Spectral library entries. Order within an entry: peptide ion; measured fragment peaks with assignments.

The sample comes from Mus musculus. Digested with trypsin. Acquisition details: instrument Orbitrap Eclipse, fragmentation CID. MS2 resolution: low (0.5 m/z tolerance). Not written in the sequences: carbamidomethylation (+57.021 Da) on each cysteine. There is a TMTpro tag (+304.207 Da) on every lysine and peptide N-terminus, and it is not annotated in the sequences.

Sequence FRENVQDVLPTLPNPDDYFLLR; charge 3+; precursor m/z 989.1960
597.4;28 "b7++"
597.9;25
625.4;9 "y10++"
646.8;25 "b8++"
647.6;20
681.9;4 "y11++"
689.2;4
689.8;5
703.6;100 "b9++"
711.5;11 "y5+"
746.3;8
752.1;7 "b10++"
780.8;10 "y13++"
781.4;17
782.0;6
793.5;10 "b11-H2O++"
794.0;11
794.5;9
802.7;36 "b11++"
826.6;9 "y6+"
837.0;5
837.6;5 "y14++"
850.1;14 "b12-H2O++"
850.7;17
851.8;11
859.3;37 "b12++"
860.1;6
885.8;6
907.7;6 "b13++"
920.0;5
941.9;4
964.5;8 "b14++"
966.0;5
968.5;13
971.4;4
977.5;5
1018.4;4
1037.5;4
1038.7;21 "y8+"
1039.5;9 "y8+ 13C"
1055.6;4
1071.1;5
1093.4;4
1096.2;4
1127.8;7
1128.7;10
1153.7;6
1156.4;4
1173.5;8
1249.6;65 "y10+"
1250.6;51 "y10+ 13C"
1251.6;8
1283.5;7 "b19++"
1292.8;7 "b8+"
1339.9;5 "b20++"
1363.9;7
1403.7;9
1405.3;5
1405.8;33 "b9+"
1406.7;27 "b9+ 13C"
1464.8;4
1560.8;32 "y13+"
1561.9;39 "y13+ 13C"
1562.8;9
Estimated probability: 99%

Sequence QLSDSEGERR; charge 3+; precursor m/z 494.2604
166.0;19 "y2++"
175.0;5 "y1+"
259.3;16 "y4++"
314.4;3
317.2;3
323.6;2 "y5++"
331.1;6 "y2+"
349.9;2
358.5;3
367.3;100 "y6++"
413.4;2
433.3;10 "b1+"
442.0;2
457.0;4
461.7;2
467.0;2
467.6;2
473.2;4
474.0;2
476.5;2
478.0;2
478.7;2
479.5;2
480.3;2
481.3;2
482.5;15
484.0;2
484.7;3
485.5;2
488.3;17 "prec-H2O+++"
500.3;3 "y4-NH3+"
517.4;3 "y4+"
526.0;4
535.9;2
542.6;2
546.4;6 "b2+"
559.0;5
590.5;2
606.2;2
626.4;3
629.3;2
633.5;4 "b3+"
652.3;3
653.0;3
654.2;17 "b9++"
660.6;16
662.0;83
663.0;33
663.8;15
664.5;3
675.2;2
675.8;8
676.4;3
677.0;2
716.4;3 "y6-NH3+"
733.3;3 "y6+"
747.5;2
748.5;45 "b4+"
749.5;8 "b4+ 13C"
831.4;2 "y7-NH3+"
835.6;2 "b5+"
964.5;5 "b6+"
1150.6;15 "b8+"
1151.6;4 "b8+ 13C"
Estimated probability: 99%

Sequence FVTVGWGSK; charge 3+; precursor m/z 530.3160
158.9;6
244.2;4
289.2;4
367.2;3
376.5;3 "b4++"
382.5;22 "y4-H2O++"
389.3;3
391.5;4 "y4++"
392.1;3
398.3;27
405.1;11 "b5++"
411.1;17
417.5;11
420.0;11 "y5++"
434.5;11
441.7;7
451.4;40 "y1+"
452.4;9
460.3;3
467.2;14
468.0;22
471.8;3
475.2;3
476.3;19
481.5;8
484.0;8
485.4;3
492.3;10
498.1;42 "b6++"
501.3;3
502.9;4
507.3;4
507.8;4
508.5;100
509.7;4
514.3;4
518.8;39
521.7;9
524.6;3
538.4;11 "y2+"
539.4;5 "y2+ 13C"
542.1;34
551.6;6
561.3;3
570.3;51
571.4;3
577.4;14 "y3-H2O+"
578.5;6
595.5;22 "y3+"
596.5;12
634.6;4
652.4;5 "b3+"
653.4;5
682.4;10
751.5;14 "b4+"
752.6;8 "b4+ 13C"
763.5;3 "y4-H2O+"
795.4;5
808.5;25 "b5+"
809.6;14 "b5+ 13C"
882.5;3
951.6;19
952.8;3
969.5;5
Estimated probability: 99%

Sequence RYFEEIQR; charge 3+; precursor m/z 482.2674
158.0;5
175.2;30 "y1+"
183.2;5
211.1;7
231.3;7 "b1++"
255.1;6
272.2;24
290.2;31
309.2;10
321.3;7
326.7;5
352.2;35
369.3;29
386.5;7 "b3++"
416.4;26 "y3+"
422.5;6
436.9;7
437.7;5
440.7;8
444.4;7
450.7;16 "b4++"
451.4;20
454.4;6
461.5;89 "b1+"
464.4;48
465.4;35
466.5;79
467.5;7
468.4;13
470.5;7
471.7;8
473.4;30
476.5;13 "prec-H2O+++"
501.5;6
515.5;47 "b5++"
545.5;23 "y4+"
547.4;5
563.2;10 "b6-H2O++"
572.0;38 "b6++"
580.7;10
590.7;6
607.4;25 "b2-NH3+"
608.3;7 "b2-NH3+ 13C"
621.9;12
627.8;5
634.2;8
635.9;95 "b7++"
637.2;13
642.7;70
643.7;100
644.4;74
645.1;97
645.9;56
646.6;12
656.3;8
657.6;34
658.5;14
659.6;9
660.3;5
674.3;20 "y5+"
754.5;5 "b3-NH3+"
761.4;13
821.4;6 "y6+"
984.5;6 "y7+"
Estimated probability: 99%